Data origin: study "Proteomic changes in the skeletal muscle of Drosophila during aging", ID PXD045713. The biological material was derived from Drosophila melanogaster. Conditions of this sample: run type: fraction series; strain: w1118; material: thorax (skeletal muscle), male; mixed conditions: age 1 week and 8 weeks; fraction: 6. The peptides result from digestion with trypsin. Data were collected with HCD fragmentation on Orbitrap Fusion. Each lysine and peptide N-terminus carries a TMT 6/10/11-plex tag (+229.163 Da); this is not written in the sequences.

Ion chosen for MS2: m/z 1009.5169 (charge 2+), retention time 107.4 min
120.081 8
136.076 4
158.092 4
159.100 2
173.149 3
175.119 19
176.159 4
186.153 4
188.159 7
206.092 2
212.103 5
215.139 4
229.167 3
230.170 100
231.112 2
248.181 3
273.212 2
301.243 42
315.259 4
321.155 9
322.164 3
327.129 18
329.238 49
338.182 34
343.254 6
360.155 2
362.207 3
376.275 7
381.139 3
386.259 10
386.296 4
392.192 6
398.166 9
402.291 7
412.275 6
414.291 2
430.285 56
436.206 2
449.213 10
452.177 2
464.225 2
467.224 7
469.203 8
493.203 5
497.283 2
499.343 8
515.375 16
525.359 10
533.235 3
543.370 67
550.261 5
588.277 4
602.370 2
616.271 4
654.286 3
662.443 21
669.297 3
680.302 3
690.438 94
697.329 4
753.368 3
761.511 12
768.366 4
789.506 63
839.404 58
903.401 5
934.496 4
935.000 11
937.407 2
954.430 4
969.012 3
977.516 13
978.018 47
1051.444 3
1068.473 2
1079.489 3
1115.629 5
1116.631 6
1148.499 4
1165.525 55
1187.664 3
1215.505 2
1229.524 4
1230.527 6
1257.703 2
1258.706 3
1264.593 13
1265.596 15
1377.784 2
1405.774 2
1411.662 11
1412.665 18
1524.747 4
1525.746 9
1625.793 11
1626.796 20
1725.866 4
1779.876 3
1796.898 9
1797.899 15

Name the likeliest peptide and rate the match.
1) VTLFVPNDAAFM[Oxidation]EYR, probability 0.99

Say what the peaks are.
| m/z | ion |
|---|---|
| 120.081 | immonium F |
| 136.076 | immonium Y |
| 158.092 | y1-NH3+ |
| 175.119 | y1+ |
| 212.103 | int. PN |
| 215.139 | int. TL |
| 230.170 | whole tag |
| 301.243 | a1+ |
| 321.155 | y2-NH3+ |
| 327.129 | int. PND |
| 329.238 | b1+ |
| 338.182 | y2+ |
| 362.207 | int. TLF |
| 398.166 | int. PNDA |
| 402.291 | a2+ |
| 412.275 | b2-H2O+ |
| 430.285 | b2+ |
| 449.213 | y3-H2O+ |
| 467.224 | y3+ |
| 469.203 | int. PNDAA |
| 515.375 | a3+ |
| 525.359 | b3-H2O+ |
| 543.370 | b3+ |
| 550.261 | y4-CH4SO+ |
| 616.271 | int. PNDAAF |
| 662.443 | a4+ |
| 690.438 | b4+ |
| 697.329 | y5-CH4SO+ |
| 761.511 | a5+ |
| 768.366 | y6-CH4SO+ |
| 789.506 | b5+ |
| 839.404 | y7-CH4SO+ |
| 903.401 | y7+ |
| 954.430 | y8-CH4SO+ |
| 977.516 | precursor-CH4SO++ |
| 1068.473 | y9-CH4SO+ |
| 1115.629 | b8+ |
| 1116.631 | b8+ 13C |
| 1165.525 | y10-CH4SO+ |
| 1229.524 | y10+ |
| 1230.527 | y10+ 13C |
| 1257.703 | b10+ |
| 1258.706 | b10+ 13C |
| 1264.593 | y11-CH4SO+ |
| 1265.596 | y11-CH4SO+ 13C |
| 1411.662 | y12-CH4SO+ |
| 1412.665 | y12-CH4SO+ 13C |
| 1524.747 | y13-CH4SO+ |
| 1625.793 | y14-CH4SO+ |
| 1626.796 | y14-CH4SO+ 13C |

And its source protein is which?
AT15809p (mfas-RK, E8NH73), residues 349 to 363; number of other genes with the same peptide: 4.

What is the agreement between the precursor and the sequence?
By calculation the m/z is 1009.5164, which means an error of +0.5 ppm.

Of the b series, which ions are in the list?
b1, b2, b3, b4, b5, b8 and b10.

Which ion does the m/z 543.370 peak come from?
That's b3+ at m/z 543.370, in other words the first 3 residues (VTL), charge 1+.